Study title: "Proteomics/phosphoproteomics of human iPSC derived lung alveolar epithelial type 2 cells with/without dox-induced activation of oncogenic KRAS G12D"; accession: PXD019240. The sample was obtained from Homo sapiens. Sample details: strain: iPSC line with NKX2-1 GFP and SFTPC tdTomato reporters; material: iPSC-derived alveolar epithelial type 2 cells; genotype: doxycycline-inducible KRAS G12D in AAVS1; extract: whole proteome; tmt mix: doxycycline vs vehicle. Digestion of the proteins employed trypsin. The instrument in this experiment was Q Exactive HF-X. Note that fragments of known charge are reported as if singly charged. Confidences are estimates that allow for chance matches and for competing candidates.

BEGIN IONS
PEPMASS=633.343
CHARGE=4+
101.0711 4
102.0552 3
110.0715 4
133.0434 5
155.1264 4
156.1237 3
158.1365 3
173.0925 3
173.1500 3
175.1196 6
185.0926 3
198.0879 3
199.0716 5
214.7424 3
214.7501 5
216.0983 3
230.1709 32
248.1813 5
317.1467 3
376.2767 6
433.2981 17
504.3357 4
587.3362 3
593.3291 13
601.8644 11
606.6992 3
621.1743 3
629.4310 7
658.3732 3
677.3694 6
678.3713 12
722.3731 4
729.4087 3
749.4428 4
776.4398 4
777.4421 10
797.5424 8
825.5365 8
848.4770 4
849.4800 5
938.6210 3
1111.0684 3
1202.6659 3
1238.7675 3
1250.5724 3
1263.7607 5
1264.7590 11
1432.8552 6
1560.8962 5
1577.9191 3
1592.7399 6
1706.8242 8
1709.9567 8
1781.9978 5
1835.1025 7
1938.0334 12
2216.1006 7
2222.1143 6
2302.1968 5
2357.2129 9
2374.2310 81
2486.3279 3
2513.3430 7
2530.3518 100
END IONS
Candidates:
* [TMT6plex]-K[TMT6plex]THLGERPAEC[Carbamidomethyl]AEC[Carbamidomethyl]GK[TMT6plex] [99%]
Backbone bonds with an ion: 8 of 15
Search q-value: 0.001
Species: Homo sapiens
Precursor neutral mass: 2529.343 Da
Peak identities: 102.06 immonium E, 110.07 immonium H, 133.04 immonium C(cam), 230.17 whole tag, 376.28 y1, 433.30 y2, 593.33 y3, 722.37 y4, 797.54 a3, 825.54 b3, 938.62 b4, 1250.57 y9, 1263.76 b7-NH3, 1560.90 b10-NH3, 1577.92 b10, 1592.74 y12, 1938.03 b13, 2530.35 p